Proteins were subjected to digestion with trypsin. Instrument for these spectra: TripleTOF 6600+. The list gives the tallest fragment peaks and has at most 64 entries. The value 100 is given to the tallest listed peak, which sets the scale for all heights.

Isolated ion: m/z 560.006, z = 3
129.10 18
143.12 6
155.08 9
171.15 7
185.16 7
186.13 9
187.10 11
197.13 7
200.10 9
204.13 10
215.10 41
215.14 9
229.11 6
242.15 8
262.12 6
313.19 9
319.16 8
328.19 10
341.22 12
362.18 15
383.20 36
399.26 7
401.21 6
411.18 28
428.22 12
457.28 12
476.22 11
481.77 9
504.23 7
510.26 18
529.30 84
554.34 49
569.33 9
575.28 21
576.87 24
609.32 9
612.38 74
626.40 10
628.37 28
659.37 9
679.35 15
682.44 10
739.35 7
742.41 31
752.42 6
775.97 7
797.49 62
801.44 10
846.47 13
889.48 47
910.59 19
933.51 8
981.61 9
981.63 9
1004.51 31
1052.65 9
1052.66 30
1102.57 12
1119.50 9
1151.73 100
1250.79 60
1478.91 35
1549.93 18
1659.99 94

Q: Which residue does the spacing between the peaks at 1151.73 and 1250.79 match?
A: It works out to 99.06, which fits valine (V) (residue mass 99.07).

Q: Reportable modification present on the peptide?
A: No modifications to list.

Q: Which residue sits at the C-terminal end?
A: Arginine, i.e. R.

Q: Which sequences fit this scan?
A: QADIVVAAIGKPQVIR
Probability correct: 99%

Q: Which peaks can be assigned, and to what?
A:
  612.38 y5
  797.49 y7
  399.26 y7²⁺
  910.59 y8
  981.63 y9
  1052.65 y10
  1151.73 y11
  1250.79 y12
  682.44 y13²⁺
  1478.91 y14
  1549.93 y15
  200.10 b2
  428.22 b4
  411.18 b4-NH3
  510.26 b5-NH3
  609.32 b6-NH3
  554.34 p-NH3³⁺
  242.15 internal-VAA
  313.19 internal-AAIG
  328.19 internal-DIV
  341.22 internal-QVI

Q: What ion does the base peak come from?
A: m/z 1151.73 is due to y11, that is, the last 11 residues (VAAIGKPQVIR), charge 1+.

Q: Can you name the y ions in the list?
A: y5, y7, y8, y9, y10, y11, y12, y13, y14 and y15.

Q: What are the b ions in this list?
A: b2 and b4.

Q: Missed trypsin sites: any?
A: No missed sites.